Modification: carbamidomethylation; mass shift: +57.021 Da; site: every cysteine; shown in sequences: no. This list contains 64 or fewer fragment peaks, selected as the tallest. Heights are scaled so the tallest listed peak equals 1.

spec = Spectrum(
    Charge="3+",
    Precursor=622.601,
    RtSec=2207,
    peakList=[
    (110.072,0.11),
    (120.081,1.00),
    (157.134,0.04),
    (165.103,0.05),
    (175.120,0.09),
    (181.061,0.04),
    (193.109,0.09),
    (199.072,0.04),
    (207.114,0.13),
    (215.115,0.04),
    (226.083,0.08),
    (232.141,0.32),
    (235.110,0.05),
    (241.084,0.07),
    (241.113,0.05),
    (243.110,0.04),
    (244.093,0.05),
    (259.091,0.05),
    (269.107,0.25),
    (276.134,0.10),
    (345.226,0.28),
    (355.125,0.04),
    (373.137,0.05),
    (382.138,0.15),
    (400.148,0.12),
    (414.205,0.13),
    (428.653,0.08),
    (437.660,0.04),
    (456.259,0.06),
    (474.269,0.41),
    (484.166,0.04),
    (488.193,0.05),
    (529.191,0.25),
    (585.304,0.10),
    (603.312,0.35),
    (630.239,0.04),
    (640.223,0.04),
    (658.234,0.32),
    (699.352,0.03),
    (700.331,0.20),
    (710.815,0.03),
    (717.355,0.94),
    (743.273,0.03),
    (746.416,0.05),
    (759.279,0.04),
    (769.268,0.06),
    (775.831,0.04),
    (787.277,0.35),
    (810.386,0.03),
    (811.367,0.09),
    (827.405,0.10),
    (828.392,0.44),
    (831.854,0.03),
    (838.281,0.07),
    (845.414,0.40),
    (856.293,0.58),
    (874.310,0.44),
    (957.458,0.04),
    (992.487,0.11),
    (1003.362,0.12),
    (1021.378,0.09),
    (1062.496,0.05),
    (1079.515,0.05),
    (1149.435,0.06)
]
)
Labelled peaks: y1 at 175.120, y2 at 232.141, y3 at 345.226, y4 at 474.269, y5 at 603.312, y6 at 717.355, y7 at 845.414, y8 at 992.487, y9 at 1079.515, b2 at 269.107, b3 at 400.148, b4 at 529.191, b5 at 658.234, b6 at 787.277, b7 at 874.310, b7^2 at 437.660, b8 at 1021.378, b9 at 1149.435, y2-NH3 at 215.115, y4-H2O at 456.259, y5-H2O at 585.304, y6-NH3 at 700.331, y7-H2O at 827.405, y7-NH3 at 828.392, y7-H2O^2 at 414.205, y9-NH3 at 1062.496, b3-H2O at 382.138, b5-H2O at 640.223, b6-H2O at 769.268, b7-H2O at 856.293, b7-H2O^2 at 428.653, b8-H2O at 1003.362, a2 at 241.113, a5 at 630.239, a6 at 759.279, internal SF-CO at 207.114, internal NE-H2O at 226.083, internal SF at 235.110, internal EE-H2O at 241.084, internal QN at 243.110, internal NE at 244.093, internal EE at 259.091, internal FQ at 276.134, internal NEE-H2O at 355.125, internal NEE at 373.137, imm H at 110.072, imm F at 120.081
Top hit: HMMEEESFQNEEIGR
Match probability: 0.99
Modifications: none
Formula: C76H116N22O29S2
Theoretical neutral mass: 1864.7720 Da
Cleavages seen: 13 of 14
Source protein: Spermatogenesis-associated protein 20 (SPATA20, Q8TB22)
Protein positions: 114-128
Organism: Homo sapiens
Order not fixed by the main ion series: H1-M2

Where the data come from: The sample was taken from Homo sapiens. The experiment used HCD for fragmentation.